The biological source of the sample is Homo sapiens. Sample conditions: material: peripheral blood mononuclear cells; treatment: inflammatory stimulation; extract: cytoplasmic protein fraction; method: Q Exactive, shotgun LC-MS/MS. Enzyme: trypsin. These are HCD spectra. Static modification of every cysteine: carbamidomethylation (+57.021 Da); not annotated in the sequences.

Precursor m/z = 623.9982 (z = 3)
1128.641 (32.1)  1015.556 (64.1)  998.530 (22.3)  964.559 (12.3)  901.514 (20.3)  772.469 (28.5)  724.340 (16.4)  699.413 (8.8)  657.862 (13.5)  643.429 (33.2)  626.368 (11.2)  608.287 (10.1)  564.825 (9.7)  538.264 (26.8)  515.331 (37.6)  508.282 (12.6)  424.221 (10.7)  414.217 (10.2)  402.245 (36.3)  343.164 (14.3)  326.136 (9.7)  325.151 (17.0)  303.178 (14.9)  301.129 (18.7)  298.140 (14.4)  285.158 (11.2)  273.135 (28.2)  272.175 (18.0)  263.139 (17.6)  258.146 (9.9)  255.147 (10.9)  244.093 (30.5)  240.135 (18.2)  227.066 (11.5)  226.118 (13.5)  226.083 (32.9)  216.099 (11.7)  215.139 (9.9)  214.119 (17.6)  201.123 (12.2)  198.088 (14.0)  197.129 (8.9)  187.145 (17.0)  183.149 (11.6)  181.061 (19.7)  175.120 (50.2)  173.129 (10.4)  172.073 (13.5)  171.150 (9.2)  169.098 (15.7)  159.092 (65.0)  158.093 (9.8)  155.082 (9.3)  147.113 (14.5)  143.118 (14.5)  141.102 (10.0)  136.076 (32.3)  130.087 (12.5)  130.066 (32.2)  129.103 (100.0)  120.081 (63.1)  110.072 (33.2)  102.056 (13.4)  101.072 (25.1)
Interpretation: QDVVNWLNEEKIVQR (prob. 0.99)
PTMs: none
Explained intensity: 57%
Bond coverage: 12 of 14
Taxon: Homo sapiens
Observed mass: 1868.973 Da
Stretches of unproven order: Q1-D2, V4-N5
Labelled peaks:
mz,ion
101.072,a1
102.056,E immonium
158.093,y1-17
159.092,W immonium
175.120,y1
214.119,internal VN
216.099,a2
226.083,b2-18
227.066,b2-17
240.135,internal EK-18
244.093,b2
258.146,internal EK
273.135,internal NW-28
301.129,internal NW
303.178,y2
325.151,b3-18
326.136,b3-17
343.164,b3
402.245,y3
414.217,internal NWL
424.221,b4-18
508.282,y8^2
515.331,y4
538.264,b5-18
564.825,y9^2
643.429,y5
657.862,y10^2
724.340,b6-18
772.469,y6
901.514,y7
998.530,y8-17
1015.556,y8
1128.641,y9